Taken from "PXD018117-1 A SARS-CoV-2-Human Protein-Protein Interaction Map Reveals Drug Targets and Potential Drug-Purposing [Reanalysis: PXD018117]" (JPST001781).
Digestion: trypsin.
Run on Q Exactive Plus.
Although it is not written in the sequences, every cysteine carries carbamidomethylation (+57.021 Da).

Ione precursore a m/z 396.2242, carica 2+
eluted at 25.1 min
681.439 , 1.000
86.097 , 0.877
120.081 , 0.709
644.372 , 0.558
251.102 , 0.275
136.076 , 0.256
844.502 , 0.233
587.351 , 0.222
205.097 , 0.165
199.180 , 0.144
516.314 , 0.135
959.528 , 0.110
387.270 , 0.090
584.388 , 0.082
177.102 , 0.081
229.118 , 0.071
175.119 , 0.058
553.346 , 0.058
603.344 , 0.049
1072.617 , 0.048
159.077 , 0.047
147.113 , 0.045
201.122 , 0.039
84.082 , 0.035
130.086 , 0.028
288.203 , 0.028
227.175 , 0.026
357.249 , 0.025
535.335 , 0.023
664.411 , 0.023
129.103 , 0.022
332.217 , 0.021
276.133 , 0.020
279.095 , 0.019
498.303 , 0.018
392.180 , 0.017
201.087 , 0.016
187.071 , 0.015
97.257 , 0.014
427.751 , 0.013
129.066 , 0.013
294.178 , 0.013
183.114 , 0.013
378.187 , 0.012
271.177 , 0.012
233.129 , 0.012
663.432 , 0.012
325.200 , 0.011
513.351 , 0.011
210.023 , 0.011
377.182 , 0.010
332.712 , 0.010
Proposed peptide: FGAEVLR (prob. 0.99)
PTMs: none | Chemical formula: C36H58N10O10 | Theoretical neutral mass: 790.4337 Da | Intensity explained: 53% | Cleavages seen: 6 of 6 | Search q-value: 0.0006 | Observed mass: 790.434 Da | Residues whose order the peaks leave open: none
Fragment assignments:
  86.097 immonium L/I
  120.081 immonium F
  129.066 internal GA
  175.119 y1
  177.102 a2
  201.087 internal AE
  201.122 internal EV-CO
  205.097 b2
  229.118 internal EV
  271.177 y2-NH3
  276.133 b3
  288.203 y2
  294.178 y5++
  387.270 y3
  498.303 y4-H2O
  516.314 y4
  587.351 y5
  644.372 y6